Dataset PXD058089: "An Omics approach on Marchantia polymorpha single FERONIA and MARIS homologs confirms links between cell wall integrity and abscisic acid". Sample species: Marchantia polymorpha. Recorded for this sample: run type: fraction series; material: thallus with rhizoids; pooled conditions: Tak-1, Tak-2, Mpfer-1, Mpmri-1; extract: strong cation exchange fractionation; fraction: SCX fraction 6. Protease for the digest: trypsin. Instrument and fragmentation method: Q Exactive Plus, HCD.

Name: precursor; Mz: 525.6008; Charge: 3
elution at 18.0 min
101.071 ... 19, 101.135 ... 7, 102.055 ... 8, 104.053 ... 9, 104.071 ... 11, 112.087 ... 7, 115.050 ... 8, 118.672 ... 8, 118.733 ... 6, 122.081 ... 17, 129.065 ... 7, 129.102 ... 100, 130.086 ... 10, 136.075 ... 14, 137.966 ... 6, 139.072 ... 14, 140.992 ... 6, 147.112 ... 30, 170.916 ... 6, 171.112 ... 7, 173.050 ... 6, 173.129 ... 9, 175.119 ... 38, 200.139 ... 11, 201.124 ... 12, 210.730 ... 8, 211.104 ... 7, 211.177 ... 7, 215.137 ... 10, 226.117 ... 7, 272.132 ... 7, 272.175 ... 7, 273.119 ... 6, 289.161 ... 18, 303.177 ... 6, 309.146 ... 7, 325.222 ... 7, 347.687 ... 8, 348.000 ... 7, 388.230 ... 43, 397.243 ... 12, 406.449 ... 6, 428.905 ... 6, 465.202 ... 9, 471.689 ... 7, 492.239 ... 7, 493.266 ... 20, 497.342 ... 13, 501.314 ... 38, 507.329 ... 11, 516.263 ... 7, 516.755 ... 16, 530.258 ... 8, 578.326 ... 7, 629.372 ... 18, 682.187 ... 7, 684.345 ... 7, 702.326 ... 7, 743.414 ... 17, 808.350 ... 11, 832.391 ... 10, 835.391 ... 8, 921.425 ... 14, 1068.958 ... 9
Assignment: AKGGDTSSQNQLVNR (99%)
Formula: C62H107N23O25
Calculated mass: 1573.7808 Da
Mass error: -0.2 ppm
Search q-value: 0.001
Neutral mass: 1573.781 Da
Fragment ions: Imm-Q 101.071, Imm-R-17 112.087, y(1) 175.119, b(2) 200.139, y(2)-17 272.132, y(2) 289.161, b(7)^2 309.146, y(3) 388.230, b(10)-17^2 465.202, y(4) 501.314, b(6) 530.258, y(5) 629.372, y(6) 743.414